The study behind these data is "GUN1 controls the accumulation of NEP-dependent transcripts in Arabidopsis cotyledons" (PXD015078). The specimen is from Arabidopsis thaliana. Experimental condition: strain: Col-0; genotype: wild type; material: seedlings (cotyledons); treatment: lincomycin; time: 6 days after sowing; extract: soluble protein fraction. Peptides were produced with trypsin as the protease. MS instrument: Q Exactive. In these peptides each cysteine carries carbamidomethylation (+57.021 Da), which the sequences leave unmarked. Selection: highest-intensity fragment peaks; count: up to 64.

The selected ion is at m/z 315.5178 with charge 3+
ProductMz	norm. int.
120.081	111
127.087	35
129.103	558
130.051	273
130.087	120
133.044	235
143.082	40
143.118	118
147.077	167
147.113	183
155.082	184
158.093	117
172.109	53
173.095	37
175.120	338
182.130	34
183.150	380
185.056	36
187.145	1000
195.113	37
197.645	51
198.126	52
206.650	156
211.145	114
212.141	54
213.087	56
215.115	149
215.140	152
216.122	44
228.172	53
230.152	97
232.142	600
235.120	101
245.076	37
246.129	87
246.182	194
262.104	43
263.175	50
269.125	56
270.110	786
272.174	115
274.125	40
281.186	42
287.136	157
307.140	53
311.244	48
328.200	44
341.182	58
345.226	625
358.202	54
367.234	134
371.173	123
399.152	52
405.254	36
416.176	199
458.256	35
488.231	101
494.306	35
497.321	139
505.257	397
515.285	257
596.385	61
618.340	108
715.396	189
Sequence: TKPICIGR 98%
Calculated monoisotopic mass: 943.5273 Da | Error: +4.5 ppm | Precursor neutral mass: 943.532 Da | Cleavage: one end was not made by the enzyme | Stretches of unproven order: T1-K2
Peak identities: 175.120 [y1]; 232.142 [y2]; 345.226 [y3]; 505.257 [y4]; 618.340 [y5]; 715.396 [y6]; 358.202 [y6++]; 230.152 [b2]; 158.093 [y1-NH3]; 215.115 [y2-NH3]; 328.200 [y3-NH3]; 488.231 [y4-NH3]; 212.141 [b2-H2O]; 133.044 [imm C(cam)]